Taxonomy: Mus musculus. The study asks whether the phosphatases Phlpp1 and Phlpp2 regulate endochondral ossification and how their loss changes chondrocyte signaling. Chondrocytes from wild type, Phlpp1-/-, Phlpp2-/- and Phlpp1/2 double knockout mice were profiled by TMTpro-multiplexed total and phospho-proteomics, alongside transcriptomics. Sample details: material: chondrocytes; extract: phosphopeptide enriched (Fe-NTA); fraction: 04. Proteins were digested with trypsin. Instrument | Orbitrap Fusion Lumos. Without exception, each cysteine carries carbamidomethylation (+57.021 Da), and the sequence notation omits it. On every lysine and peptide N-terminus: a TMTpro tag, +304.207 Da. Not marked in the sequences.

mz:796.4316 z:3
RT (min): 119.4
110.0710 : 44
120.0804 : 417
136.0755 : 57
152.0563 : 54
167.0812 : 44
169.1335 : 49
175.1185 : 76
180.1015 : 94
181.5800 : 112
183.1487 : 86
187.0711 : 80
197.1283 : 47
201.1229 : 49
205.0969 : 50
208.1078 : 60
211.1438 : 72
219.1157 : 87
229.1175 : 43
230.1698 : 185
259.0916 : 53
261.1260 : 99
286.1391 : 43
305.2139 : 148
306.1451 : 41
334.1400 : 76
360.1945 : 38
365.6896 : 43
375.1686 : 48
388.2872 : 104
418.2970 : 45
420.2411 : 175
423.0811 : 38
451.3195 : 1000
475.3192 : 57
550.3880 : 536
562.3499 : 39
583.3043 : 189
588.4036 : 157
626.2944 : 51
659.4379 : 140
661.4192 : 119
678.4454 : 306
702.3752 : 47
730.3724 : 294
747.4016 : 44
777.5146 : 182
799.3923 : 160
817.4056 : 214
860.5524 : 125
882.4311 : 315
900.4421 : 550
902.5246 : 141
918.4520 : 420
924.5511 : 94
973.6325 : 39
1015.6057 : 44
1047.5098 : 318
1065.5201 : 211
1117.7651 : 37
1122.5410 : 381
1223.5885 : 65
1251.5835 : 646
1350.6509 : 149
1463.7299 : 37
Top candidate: DYFSTFGEVLM[+15.9949]VQVK
Reliability: very high, 99%
Modifications: oxidation on M11
Precursor error: -0.4 ppm
Bonds covered: 14 of 14
Protein match: TAR DNA-binding protein 43 (Tardbp, Q921F2)
Organism: Mus musculus
Order not fixed by the main ion series: none
Fragment annotation:
- y1, 451.3195
- b8, 1251.5835
- b5-H2O, 900.4421
- y2, 550.3880
- b5, 918.4520
- imm(F), 120.0804
- b7, 1122.5410
- b6-H2O, 1047.5098
- y3, 678.4454
- b3, 730.3724
- b4, 817.4056
- b6, 1065.5201
- b2, 583.3043
- y4, 777.5146
- b1, 420.2411
- b4-H2O, 799.3923
- b9, 1350.6509
- intact tag, 305.2139
- y5-CH4SO, 860.5524
- y3-NH3, 661.4192
- int. LM[+15.9949], 261.1260
- y5, 924.5511
- int. GE, 187.0711
- int. FGE, 334.1400
- a8, 1223.5885
- imm(Y), 136.0755
- int. FG, 205.0969
- int. EV-CO, 201.1229
- int. M[+15.9949]VQ, 375.1686
- a3, 702.3752
- int. GEV, 286.1391
- int. EV, 229.1175
- int. TFG, 306.1451
- y6-CH4SO, 973.6325
- int. VLM[+15.9949], 360.1945
- b10, 1463.7299